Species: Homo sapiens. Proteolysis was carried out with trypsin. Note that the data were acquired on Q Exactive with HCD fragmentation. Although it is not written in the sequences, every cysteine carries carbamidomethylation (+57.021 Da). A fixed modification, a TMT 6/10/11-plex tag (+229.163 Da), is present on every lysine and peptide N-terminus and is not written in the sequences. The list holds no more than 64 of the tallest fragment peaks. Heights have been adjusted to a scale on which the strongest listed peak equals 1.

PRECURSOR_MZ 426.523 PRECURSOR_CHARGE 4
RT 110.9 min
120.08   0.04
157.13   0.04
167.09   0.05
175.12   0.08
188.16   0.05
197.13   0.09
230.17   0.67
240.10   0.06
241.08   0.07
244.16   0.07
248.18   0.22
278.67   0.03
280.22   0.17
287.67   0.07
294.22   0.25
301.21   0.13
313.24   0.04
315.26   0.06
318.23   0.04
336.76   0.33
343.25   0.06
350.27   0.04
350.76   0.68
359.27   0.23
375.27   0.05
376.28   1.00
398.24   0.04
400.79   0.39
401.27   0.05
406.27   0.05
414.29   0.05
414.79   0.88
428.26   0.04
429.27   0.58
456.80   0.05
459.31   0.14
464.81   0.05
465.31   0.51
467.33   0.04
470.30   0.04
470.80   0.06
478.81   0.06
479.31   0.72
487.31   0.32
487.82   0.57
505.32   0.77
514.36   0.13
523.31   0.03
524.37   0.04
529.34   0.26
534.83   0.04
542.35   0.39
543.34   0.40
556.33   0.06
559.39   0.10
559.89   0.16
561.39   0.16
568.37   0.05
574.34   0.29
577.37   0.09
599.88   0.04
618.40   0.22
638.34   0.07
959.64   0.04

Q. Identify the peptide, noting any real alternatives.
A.
  KLQEQLEK [99%]

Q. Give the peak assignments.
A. 376.28 (y1) | 505.32 (y2) | 618.40 (y3) | 294.22 (b1++) | 350.76 (b2++) | 414.79 (b3++) | 479.31 (b4++) | 543.34 (b5++) | 599.88 (b6++) | 487.31 (y2-H2O) | 244.16 (y2-H2O++) | 406.27 (b3-NH3++) | 470.30 (b4-H2O++) | 470.80 (b4-NH3++) | 534.83 (b5-NH3++) | 230.17 (whole tag)

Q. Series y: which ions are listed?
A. y1, y2 and y3.

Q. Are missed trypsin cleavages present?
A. 1 found, after K1.

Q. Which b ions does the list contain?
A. b1, b2, b3, b4, b5 and b6.

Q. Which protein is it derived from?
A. Ribosome-binding protein 1 (RRBP1, Q9P2E9), residues 1390 to 1397.